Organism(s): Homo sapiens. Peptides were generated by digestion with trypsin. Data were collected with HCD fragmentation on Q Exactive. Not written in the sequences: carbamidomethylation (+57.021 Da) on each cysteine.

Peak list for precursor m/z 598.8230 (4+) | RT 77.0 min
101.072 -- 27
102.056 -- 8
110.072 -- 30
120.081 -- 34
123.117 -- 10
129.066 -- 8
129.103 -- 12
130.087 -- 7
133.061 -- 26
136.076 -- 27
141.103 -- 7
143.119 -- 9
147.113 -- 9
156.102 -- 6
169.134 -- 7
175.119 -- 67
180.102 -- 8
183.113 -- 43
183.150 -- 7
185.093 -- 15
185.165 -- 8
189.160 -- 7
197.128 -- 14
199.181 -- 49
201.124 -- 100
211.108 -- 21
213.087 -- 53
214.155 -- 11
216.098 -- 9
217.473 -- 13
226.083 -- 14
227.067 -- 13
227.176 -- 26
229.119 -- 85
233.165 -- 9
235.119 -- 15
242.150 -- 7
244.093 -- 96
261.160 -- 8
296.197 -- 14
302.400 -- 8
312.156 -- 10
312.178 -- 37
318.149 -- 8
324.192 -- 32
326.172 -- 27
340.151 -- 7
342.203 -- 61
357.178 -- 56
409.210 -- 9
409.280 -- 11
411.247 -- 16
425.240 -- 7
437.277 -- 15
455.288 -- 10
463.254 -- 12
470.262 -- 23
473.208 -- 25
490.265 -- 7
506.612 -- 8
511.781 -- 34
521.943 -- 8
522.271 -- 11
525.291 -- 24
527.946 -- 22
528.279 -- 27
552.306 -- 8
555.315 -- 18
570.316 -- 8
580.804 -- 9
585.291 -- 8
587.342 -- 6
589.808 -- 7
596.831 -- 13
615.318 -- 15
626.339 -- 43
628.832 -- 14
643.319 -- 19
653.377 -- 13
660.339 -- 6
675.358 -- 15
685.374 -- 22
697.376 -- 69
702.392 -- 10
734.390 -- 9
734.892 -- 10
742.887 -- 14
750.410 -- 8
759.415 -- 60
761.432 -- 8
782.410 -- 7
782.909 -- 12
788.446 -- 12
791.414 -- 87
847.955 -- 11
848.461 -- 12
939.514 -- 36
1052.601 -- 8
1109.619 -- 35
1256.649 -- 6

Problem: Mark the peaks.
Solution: 175.119 [y1+ +R] | 312.178 [y2+ +H] | 411.247 [y3+ +V] | 525.291 [y4+ +N] | 626.339 [y5+ +T] | 697.376 [y6+ +A] | 939.514 [y7+ +K(gg)] | 470.262 [y7++] | 1052.601 [y8+ +L] | 1109.619 [y9+ +G] | 555.315 [y9++] | 1256.649 [y10+ +M(ox)] | 628.832 [y10++] | 685.374 [y11++ +L] | 742.887 [y12++ +D] | 791.414 [y13++ +P] | 527.946 [y13+++] | 847.955 [y14++ +L] | 229.119 [b2+ +EV] | 342.203 [b3+ +I] | 455.288 [b4+ +I] | 570.316 [b5+ +D] | 848.461 [b14++] | 596.831 [y10-CH4SO++] | 653.377 [y11-CH4SO++] | 759.415 [y13-CH4SO++] | 782.410 [y13-H2O++] | 211.108 [b2-H2O+] | 324.192 [b3-H2O+] | 437.277 [b4-H2O+] | 552.306 [b5-H2O+] | 102.056 [a1+] | 201.124 [a2+] | 185.093 [internal PD-CO] | 199.181 [internal II-CO] | 213.087 [internal PD] | 214.155 [internal QL-CO] | 216.098 [internal TN] | 227.176 [internal II] | 242.150 [internal QL] | 244.093 [internal DQ] | 318.149 [internal LM(ox)G] | 326.172 [internal LPD] | 357.178 [internal IDQ] | 473.208 [internal PDLM(ox)] | 101.072 [immonium Q] | 110.072 [immonium H] | 528.279 [y13+++ iso1] | 782.909 [y13-H2O++ iso1]

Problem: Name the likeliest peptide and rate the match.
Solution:
1) EVIIDQLPDLM(ox)GLK(gg)ATNVHR	0.99